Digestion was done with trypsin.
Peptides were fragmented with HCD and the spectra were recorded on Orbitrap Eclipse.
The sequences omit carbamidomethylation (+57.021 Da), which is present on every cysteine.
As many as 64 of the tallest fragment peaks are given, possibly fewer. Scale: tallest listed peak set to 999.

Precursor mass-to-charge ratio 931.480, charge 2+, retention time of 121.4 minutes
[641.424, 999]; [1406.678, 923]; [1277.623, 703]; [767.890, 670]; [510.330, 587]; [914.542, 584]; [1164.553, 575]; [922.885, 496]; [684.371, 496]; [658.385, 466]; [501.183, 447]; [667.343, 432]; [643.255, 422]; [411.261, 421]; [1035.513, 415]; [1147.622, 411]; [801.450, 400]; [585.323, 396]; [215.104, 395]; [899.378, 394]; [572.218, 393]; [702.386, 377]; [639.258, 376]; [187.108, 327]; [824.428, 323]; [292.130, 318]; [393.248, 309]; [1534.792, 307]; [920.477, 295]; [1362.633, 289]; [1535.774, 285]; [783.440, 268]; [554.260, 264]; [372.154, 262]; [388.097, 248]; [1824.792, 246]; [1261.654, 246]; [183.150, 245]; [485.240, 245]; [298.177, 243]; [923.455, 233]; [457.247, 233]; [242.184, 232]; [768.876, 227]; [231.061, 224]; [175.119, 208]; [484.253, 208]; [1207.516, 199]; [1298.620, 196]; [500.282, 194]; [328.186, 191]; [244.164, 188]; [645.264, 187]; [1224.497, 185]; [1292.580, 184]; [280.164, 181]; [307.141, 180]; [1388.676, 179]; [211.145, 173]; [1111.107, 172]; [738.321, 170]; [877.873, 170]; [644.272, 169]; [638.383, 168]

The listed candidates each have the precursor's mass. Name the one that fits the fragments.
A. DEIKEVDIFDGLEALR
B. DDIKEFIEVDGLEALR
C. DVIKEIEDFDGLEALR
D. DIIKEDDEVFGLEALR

Candidate C.

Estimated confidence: high, 99%
Assigned peaks:
y1: 175.12
a2: 187.11
b2: 215.10
b3: 328.19
b5: 585.32
y6: 658.39
y13^2: 767.89
y14^2: 824.43
y8: 920.48
y9: 1035.51
y10: 1164.55
y11: 1277.62
y12-H2O: 1388.68
y12: 1406.68
y13: 1534.79